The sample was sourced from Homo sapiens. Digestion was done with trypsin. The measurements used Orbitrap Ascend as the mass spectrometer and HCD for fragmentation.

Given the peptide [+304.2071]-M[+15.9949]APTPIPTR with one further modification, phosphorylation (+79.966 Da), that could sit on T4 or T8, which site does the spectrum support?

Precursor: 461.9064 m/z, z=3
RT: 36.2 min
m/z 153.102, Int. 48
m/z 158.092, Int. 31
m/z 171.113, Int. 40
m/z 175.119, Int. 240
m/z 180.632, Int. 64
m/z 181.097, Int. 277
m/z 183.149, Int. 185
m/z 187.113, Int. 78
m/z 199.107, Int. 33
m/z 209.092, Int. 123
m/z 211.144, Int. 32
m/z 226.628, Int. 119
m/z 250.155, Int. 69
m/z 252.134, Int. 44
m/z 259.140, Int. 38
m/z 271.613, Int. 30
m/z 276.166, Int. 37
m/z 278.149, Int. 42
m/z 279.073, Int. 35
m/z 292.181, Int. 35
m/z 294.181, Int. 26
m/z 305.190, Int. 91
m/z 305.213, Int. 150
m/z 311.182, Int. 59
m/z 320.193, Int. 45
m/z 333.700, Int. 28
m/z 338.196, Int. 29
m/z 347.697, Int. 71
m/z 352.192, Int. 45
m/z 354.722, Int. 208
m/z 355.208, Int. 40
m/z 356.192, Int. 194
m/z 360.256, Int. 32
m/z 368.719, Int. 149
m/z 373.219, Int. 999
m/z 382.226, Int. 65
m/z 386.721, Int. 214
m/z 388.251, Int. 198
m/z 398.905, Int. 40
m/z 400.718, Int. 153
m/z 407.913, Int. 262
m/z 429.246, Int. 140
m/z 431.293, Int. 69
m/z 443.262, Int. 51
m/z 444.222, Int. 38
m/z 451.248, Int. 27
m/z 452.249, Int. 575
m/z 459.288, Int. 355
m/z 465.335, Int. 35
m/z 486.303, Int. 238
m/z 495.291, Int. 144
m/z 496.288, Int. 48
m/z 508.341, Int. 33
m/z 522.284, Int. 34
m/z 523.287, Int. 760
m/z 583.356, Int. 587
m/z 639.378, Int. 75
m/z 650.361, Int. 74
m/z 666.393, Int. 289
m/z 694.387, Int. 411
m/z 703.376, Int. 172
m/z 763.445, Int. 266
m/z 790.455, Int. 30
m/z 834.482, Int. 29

The peptide is [+304.2071]-M[+15.9949]APT[+79.9663]PIPTR; the site is T4. Looking at y3 at 373.219, y4 at 486.303 and y5 at 583.356, the match is with T4, not with T8.

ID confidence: 99%
Fragment ions:
- y1 +R, 175.119
- y2 +T, 276.166
- y3 +P, 373.219
- y3 2+, 187.113
- y4 +I, 486.303
- y5 +P, 583.356
- y5 2+, 292.181
- b1 +[+304.2071]-M[+15.9949], 452.249
- b2 +A, 523.287
- y1-NH3, 158.092
- y2-NH3, 259.140
- y3-H2O, 355.208
- y3-NH3, 356.192
- y6-H3PO4, 666.393
- y6-H3PO4 2+, 333.700
- y7-H3PO4, 763.445
- y7-H3PO4 2+, 382.226
- y8-H3PO4, 834.482
- b2-CH4SO, 459.288
- b4-H3PO4, 703.376
- a2, 495.291
- precursor-H3PO4 3+, 429.246
- int. PT-CO, 171.113
- int. PT-H2O, 181.097
- int. PI-CO, 183.149
- int. PT, 199.107
- int. PI, 211.144
- int. PT[+79.9663], 279.073
- tag ion, 305.213